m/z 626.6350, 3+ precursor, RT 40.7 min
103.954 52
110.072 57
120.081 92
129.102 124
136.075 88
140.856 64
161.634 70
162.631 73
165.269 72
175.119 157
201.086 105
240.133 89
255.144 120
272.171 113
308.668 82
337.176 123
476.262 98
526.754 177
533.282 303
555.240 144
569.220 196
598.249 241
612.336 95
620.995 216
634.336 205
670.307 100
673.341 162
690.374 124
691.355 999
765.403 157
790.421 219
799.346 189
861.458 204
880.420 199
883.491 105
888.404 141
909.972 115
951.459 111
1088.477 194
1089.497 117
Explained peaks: imm F at 120.08, y(1) at 175.12, int AE at 201.09, y(2)-NH3 at 255.14, y(2) at 272.17, y(6)-H2O²⁺ at 308.67, y(7)-H2O²⁺ at 337.18, y(4) at 476.26, y(5) at 533.28, y(6) at 634.34, b(6)-H2O at 670.31, y(7)-H2O at 673.34, y(7) at 691.36, y(8) at 790.42, b(7)-H2O at 799.35, y(9) at 861.46, b(8) at 888.40, b(10) at 1088.48
Leading candidate: ETEKAEEAEAVGTGGFPR [99%]
Molecular formula: C79H124N22O31
Theoretical neutral mass: 1876.8803 Da
Precursor error: +1.5 ppm
Backbone bonds with an ion: 9 of 17
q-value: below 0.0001
Protein match: CW-type Zinc Finger protein (TGME49_221200, S8GJC2)
Protein positions: 1638-1655

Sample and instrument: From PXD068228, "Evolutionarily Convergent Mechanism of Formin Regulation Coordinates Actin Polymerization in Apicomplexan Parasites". Material from Toxoplasma gondii ME49 was analysed. Peptides were generated by digestion with trypsin. The spectra were recorded on Orbitrap Eclipse.